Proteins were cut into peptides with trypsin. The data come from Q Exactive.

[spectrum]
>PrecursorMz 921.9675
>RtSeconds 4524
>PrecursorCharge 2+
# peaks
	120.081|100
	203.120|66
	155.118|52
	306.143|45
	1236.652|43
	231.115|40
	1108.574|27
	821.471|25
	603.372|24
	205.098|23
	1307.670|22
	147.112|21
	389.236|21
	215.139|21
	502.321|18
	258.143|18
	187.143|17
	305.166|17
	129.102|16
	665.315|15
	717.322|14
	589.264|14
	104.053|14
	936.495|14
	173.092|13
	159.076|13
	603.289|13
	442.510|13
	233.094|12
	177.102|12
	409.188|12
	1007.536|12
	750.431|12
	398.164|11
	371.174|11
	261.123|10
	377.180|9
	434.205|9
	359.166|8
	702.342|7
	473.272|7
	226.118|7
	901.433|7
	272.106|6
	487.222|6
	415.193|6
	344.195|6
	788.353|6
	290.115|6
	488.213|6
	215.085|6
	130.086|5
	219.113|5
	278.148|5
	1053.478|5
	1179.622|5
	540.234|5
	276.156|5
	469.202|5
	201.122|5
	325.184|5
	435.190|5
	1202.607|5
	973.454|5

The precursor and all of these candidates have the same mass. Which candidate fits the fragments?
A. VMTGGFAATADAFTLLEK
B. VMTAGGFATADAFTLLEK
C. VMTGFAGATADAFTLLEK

C
Matched b and y ions stand at 12 for A, 12 for B and 14 for C.

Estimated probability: 0.99
What each peak is: imm M 104.053; imm F 120.081; y1-H2O 129.102; y1-NH3 130.086; y1 147.112; int TG 159.076; int AT 173.092; int GF-CO 177.102; int TL-CO 187.143; a2 203.120; int GF 205.098; int MT-H2O 215.085; int TL 215.139; int FA 219.113; b2 231.115; int MT 233.094; y2-H2O 258.143; int MTG-H2O 272.106; y2 276.156; int MTG 290.115; int TGF 306.143; b4-H2O 371.174; int TGFA 377.180; y3 389.236; y4 502.321; y5 603.372; b8-H2O 717.322; y6 750.431; y7 821.471; y8 936.495; y9 1007.536; y10 1108.574; y11 1179.622; y12 1236.652; y13 1307.670